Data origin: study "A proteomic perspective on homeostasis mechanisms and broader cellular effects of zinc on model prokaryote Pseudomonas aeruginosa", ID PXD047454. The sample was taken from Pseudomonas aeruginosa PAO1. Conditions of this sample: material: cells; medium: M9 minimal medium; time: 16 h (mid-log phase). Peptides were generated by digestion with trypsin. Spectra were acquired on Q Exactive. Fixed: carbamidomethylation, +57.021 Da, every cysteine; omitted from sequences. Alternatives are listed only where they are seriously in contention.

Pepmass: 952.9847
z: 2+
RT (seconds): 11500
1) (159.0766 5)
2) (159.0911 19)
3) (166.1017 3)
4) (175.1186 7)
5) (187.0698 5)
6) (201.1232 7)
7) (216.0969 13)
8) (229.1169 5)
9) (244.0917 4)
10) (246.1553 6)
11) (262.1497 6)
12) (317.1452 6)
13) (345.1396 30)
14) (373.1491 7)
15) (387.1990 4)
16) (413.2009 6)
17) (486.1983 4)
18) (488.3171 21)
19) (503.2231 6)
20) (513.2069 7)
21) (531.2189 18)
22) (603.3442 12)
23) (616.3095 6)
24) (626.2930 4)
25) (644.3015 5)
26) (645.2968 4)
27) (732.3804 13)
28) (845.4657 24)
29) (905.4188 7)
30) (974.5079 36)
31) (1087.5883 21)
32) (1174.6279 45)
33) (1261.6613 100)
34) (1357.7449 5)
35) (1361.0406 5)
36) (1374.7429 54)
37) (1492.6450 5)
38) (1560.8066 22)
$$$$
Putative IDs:
1. TGGEWLSSLELEDLISR: 99%
Monoisotopic mass: 1903.9527 Da; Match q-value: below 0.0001; From protein: Probable medium-chain acyl-CoA ligase (PA3924, Q9HX89); Residues: 447-463; Observed mass: 1903.955 Da
Peaks accounted for: 1261.6613 y11, 1374.7429 y12, 1174.6279 y10, 974.5079 y8, 345.1396 b4, 845.4657 y7, 1560.8066 y13, 1087.5883 y9, 488.3171 y4, 159.0911 W immonium, 531.2189 b5, 216.0969 b3, 732.3804 y6, 603.3442 y5, 373.1491 int GEW, 201.1232 int LS, 513.2069 b5-H2O, 175.1186 y1, 317.1452 a4, 616.3095 a6, 262.1497 y2, 503.2231 a5, 644.3015 b6, 229.1169 int DL, 187.0698 int GE, 159.0766 b2, 626.2930 b6-H2O, 244.0917 int GGE, 387.1990 int WLS